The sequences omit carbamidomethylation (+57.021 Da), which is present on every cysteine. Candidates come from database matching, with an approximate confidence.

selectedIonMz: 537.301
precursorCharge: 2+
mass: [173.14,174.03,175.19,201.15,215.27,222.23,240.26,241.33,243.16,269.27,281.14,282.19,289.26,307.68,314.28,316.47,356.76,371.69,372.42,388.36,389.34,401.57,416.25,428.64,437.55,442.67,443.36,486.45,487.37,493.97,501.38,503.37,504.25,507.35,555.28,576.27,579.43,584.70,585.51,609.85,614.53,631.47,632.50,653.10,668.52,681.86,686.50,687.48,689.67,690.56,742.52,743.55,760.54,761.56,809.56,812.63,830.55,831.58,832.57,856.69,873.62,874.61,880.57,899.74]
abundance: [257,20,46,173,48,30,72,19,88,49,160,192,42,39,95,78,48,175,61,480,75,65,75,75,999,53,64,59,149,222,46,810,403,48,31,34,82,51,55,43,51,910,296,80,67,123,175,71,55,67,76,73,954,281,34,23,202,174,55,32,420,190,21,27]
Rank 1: SLIEKDVNR
Confidence: 99%
Alternatives: none close
Monoisotopic mass: 1072.5877 Da
Intensity explained: 67%
Cleavages seen: 8 of 8
Protein's organism: Homo sapiens
Neutral mass: 1072.587 Da
Order not shown by the fragments: none
Fragment assignments:
- y1, 175.19
- y2, 289.26
- y3, 388.36
- y4, 503.37
- y5, 631.47
- y6, 760.54
- y7, 873.62
- y7++, 437.55
- y8++, 493.97
- b2, 201.15
- b3, 314.28
- b4, 443.36
- b6, 686.50
- y5-NH3, 614.53
- y6-H2O, 742.52
- b6-H2O, 668.52
- a2, 173.14
- y3 M+1, 389.34
- y5 M+1, 632.50
- b6 M+1, 687.48
- y6 M+1, 761.56
- y7 M+1, 874.61

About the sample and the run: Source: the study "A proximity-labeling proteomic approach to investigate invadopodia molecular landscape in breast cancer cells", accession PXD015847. Taxon: Homo sapiens. Sample conditions: strain: MDA-MB-231; material: cells; extract: avidin pulldown of biotinylated proteins. enzyme=trypsin. Tandem mass spectra were obtained on LTQ Orbitrap Velos. Fragment m/z values are accurate only to about 0.5.